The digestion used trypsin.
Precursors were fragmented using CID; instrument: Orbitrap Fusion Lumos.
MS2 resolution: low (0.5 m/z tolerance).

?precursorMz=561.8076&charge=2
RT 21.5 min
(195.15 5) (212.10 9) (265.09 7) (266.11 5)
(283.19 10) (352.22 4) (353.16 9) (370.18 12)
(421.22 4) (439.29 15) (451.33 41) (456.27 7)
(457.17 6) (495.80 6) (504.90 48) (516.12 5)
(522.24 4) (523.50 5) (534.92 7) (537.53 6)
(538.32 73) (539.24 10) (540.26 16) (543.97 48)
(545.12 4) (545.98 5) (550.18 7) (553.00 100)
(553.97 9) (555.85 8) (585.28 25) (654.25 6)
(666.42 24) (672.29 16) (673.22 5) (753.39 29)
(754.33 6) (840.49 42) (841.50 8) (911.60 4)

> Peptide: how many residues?
Length: 8 residues.

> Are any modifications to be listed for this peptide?
Yes, it has a TMTpro tag on K8.

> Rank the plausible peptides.
NPASSQSK[+304.2071]
Match confidence: 99%
Other candidates: none

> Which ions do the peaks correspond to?
195.15: b(2)-NH3+, 212.10: b(2)+, 265.09: b(3)-H2O+, 283.19: b(3)+, 352.22: b(4)-H2O+, 353.16: b(4)-NH3+, 370.18: b(4)+, 439.29: b(5)-H2O+, 451.33: y(1)+, 456.27: y(6)++, 457.17: b(5)+, 495.80: y(7)-H2O++, 504.90: y(7)++, 538.32: y(2)+, 539.24: y(2)+ isotope, 553.00: precursor-H2O++, 585.28: b(6)+, 654.25: b(7)-H2O+, 666.42: y(3)+, 672.29: b(7)+, 673.22: b(7)+ isotope, 753.39: y(4)+, 754.33: y(4)+ isotope, 840.49: y(5)+, 841.50: y(5)+ isotope, 911.60: y(6)+